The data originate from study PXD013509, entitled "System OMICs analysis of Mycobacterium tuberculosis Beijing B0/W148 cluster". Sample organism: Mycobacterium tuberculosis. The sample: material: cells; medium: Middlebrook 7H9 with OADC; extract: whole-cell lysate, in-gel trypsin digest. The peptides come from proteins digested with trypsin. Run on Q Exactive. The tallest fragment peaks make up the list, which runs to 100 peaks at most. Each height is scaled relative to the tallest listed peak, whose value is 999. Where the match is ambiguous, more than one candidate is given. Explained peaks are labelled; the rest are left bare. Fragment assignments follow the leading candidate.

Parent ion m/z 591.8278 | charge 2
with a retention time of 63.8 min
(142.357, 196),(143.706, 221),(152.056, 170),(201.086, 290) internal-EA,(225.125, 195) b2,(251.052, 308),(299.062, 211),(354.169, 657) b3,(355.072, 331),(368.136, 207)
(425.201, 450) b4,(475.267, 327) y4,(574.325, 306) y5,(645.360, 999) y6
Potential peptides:
- (-17.03)-QLEAIAVQATR - 0.99
Monoisotopic mass: 1181.6404 Da | Error: +0.5 ppm | Explained intensity: 66% | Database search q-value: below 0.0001 | Residues whose order the peaks leave open: Q1-L2, Q8-R11